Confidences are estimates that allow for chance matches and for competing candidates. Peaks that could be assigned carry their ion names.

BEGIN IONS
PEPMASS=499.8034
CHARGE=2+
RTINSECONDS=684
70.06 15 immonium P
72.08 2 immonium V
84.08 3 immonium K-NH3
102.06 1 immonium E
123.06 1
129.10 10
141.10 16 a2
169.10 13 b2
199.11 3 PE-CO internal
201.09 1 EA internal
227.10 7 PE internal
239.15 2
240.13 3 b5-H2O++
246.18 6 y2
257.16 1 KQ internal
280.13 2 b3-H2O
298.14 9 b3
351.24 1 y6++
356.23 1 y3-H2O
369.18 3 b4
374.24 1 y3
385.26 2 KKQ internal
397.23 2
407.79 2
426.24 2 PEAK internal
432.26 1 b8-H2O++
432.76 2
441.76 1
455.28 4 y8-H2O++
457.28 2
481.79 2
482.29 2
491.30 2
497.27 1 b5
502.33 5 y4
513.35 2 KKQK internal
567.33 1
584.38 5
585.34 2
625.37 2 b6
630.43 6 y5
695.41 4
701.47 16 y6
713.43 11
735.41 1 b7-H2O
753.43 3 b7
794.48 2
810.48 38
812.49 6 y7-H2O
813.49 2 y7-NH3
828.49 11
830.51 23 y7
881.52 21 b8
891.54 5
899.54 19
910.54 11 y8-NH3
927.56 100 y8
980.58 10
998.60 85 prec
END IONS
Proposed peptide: APEAKKQKV (0.99)
Elemental formula: C44H79N13O13 | Calculated mass: 997.5920 Da | Error: +0.2 ppm | Explained intensity: 74% | Backbone bonds with an ion: 8 of 8 | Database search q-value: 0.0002 | Taxon: Homo sapiens | Precursor neutral mass: 997.592 Da | Residues whose order the peaks leave open: none

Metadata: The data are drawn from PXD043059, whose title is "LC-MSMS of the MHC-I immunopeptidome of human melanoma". The sample derives from Homo sapiens. Sample conditions: extract: MHC class I immunoprecipitated peptides. Undigested sample; no protease applied. The measurements were made on orbitrap.